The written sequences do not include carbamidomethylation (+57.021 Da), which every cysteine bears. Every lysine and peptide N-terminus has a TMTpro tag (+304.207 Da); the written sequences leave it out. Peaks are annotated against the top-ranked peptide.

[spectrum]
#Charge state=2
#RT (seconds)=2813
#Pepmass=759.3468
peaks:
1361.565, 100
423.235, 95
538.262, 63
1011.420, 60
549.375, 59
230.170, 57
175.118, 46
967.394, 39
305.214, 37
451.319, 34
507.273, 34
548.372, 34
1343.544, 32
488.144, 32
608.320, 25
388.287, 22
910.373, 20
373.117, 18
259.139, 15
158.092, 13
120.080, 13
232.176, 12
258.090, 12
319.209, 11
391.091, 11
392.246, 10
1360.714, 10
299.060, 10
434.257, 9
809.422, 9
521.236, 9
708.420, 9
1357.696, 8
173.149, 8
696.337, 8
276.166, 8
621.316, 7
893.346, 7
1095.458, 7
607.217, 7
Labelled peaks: 175.12 (y1 +R); 276.17 (y2 +T); 423.24 (y3 +F); 538.26 (y4 +D); 910.37 (y7 +PCD); 1011.42 (y8 +T); 392.25 (b1 +S); 507.27 (b2 +D); 608.32 (b3 +T); 1095.46 (b7); 158.09 (y1-NH3); 259.14 (y2-NH3); 521.24 (y4-NH3); 893.35 (y7-NH3); 258.09 (int. PC); 373.12 (int. PCD); 391.09 (int. CDD); 488.14 (int. PCDD); 120.08 (immonium F); 305.21 (tag ion)
ID: SDTPCDDFTR - 0.99
PTMs: only the fixed ones
Formula: C56[13C]7H97N15[15N]2O24S
Calculated mass: 1516.6789 Da
Precursor error: +0.1 ppm
Explained intensity: 52%
Bonds covered: 7 of 9
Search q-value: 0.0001
Species: Mus musculus
Neutral mass: 1516.679 Da
Stretches of unproven order: P4-D6

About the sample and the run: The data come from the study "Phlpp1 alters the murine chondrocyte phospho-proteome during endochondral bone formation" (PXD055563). Material from Mus musculus was analysed. Sample conditions: material: chondrocytes; extract: total protein (unenriched); fraction: 08. For digestion, trypsin was used. Note that the instrument was Orbitrap Fusion Lumos.